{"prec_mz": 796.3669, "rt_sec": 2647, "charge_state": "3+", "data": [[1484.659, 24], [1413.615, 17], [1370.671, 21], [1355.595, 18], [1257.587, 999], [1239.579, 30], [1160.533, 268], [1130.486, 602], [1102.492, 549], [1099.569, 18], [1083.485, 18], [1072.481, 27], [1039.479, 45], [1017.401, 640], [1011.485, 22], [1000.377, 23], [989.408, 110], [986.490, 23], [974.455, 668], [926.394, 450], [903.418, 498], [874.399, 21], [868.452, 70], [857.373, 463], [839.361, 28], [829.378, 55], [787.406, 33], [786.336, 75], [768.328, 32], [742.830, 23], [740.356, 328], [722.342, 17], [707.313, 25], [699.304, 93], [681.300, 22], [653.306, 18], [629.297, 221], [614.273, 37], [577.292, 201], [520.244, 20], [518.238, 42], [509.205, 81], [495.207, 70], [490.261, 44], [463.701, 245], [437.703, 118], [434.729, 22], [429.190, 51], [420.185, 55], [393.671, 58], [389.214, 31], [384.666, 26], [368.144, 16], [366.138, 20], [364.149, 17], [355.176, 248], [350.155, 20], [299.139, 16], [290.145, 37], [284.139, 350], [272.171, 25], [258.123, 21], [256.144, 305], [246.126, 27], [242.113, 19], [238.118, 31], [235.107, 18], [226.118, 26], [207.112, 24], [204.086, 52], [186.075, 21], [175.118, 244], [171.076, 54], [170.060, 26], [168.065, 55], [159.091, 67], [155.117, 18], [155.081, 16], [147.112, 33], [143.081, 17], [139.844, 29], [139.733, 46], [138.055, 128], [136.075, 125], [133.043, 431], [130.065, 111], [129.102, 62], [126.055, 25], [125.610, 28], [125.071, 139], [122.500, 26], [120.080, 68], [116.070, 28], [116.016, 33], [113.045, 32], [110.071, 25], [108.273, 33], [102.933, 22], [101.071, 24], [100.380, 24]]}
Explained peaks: y1 +R at 175.118 | y2 +D at 290.145 | y3 +V at 389.214 | y4 +T at 490.261 | y5 +S at 577.292 | y6 +Y at 740.356 | y7 +Y at 903.418 | y8 +A at 974.455 | y9 +W at 1160.533 | y10 +P at 1257.587 | y10 2+ at 629.297 | y11 +I at 1370.671 | b2 +(+26)-SG at 171.076 | b3 +A at 242.113 | b7 at 699.304 | b7 2+ at 350.155 | b8 +S at 786.336 | b8 2+ at 393.671 | b9 +A at 857.373 | b9 2+ at 429.190 | b10 +C(cam) at 1017.401 | b10 2+ at 509.205 | b11 +I at 1130.486 | b12 2+ +P at 614.273 | b13 +W at 1413.615 | b13 2+ at 707.313 | b14 +A at 1484.659 | b14 2+ at 742.830 | y6-H2O at 722.342 | y10-H2O at 1239.579 | b8-H2O at 768.328 | b8-H2O 2+ at 384.666 | b9-H2O at 839.361 | b9-H2O 2+ at 420.185 | b10-NH3 at 1000.377 | a2 at 143.081 | a9 at 829.378 | a10 at 989.408 | a11 at 1102.492 | internal AY-CO at 207.112 | internal AY at 235.107 | internal PW-CO at 256.144 | internal WA at 258.123 | internal PW at 284.139 | internal PWA at 355.176 | internal PWAY at 518.238 | internal PWAYY at 681.300 | immonium C(cam) at 133.043 | immonium Y at 136.075 | immonium W at 159.091
Interpretation: (+26)-SGAGREDSAC(cam)IPWAYYSTVDR
Probability: 0.80
Next best: none in contention

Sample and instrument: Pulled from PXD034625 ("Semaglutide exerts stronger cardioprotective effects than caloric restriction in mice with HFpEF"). The analysed material came from Mus musculus. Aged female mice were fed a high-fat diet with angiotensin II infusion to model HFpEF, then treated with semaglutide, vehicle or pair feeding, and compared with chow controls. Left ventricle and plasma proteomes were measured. Conditions of this sample: material: blood plasma. Enzymatic digestion was performed using trypsin. Fragmentation = HCD.